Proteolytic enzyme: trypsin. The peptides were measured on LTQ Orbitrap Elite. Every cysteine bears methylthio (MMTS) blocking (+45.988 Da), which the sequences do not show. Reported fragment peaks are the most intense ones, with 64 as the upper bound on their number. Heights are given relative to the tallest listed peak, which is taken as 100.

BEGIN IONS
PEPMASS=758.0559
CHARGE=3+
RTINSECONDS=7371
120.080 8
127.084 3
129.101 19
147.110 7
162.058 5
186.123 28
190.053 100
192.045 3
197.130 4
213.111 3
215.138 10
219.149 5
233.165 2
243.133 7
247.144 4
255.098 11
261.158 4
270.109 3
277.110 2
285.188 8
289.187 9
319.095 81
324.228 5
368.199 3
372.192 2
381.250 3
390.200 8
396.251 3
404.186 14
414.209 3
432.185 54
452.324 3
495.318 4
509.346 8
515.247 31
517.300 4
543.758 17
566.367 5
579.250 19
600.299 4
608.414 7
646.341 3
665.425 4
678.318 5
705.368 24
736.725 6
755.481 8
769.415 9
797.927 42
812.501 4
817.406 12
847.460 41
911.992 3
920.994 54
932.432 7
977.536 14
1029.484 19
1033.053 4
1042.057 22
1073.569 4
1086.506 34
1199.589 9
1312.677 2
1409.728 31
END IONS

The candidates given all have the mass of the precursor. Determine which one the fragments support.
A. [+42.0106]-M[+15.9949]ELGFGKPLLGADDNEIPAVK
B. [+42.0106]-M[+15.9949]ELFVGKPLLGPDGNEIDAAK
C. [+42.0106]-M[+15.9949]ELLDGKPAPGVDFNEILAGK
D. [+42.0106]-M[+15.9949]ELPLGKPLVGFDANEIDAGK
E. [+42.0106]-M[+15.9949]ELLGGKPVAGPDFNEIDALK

Option B. In terms of matched b and y ions, the counts are 7 for A, 26 for B, 7 for C, 10 for D and 7 for E.

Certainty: very strong, 99%
Peaks accounted for: 190.053 = b_1 | 319.095 = b_2 | 920.994 = y_18^2+ | 797.927 = y_16^2+ | 847.460 = y_17^2+ | 1086.506 = y_11 | 1409.728 = y_14 | 515.247 = y_10^2+ | 186.123 = int(GK) | 705.368 = y_14^2+ | 1042.057 = y_20^2+ | 579.250 = b_4 | 129.101 = y_1-H2O | 1029.484 = y_10 | 543.758 = y_11^2+ | 404.186 = a_3 | 977.536 = y_19^2+ | 817.406 = y_8 | 255.098 = b_2-CH4SO | 215.138 = int(EL-CO) | 769.415 = y_15^2+ | 289.187 = y_3 | 1199.589 = y_12 | 390.200 = int(ELF) | 120.080 = imm(F) | 243.133 = int(EL) | 147.110 = y_1 | 932.432 = y_9 | 736.725 = precursor-CH4SO^3+ | 324.228 = int(PLL) | 678.318 = b_5 | 219.149 = int(FV-CO) | 162.058 = a_1 | 247.144 = int(FV) | 1073.569 = b_9 | 517.300 = y_5 | 261.158 = int(LF) | 600.299 = y_12^2+ | 1033.053 = y_20-H2O^2+ | 381.250 = int(PLLG) | 270.109 = int(GPD) | 646.341 = y_6 | 452.324 = int(KPLL) | 911.992 = y_18-H2O^2+ | 372.192 = int(ELF-H2O) | 1312.677 = y_13 | 233.165 = int(LF-CO)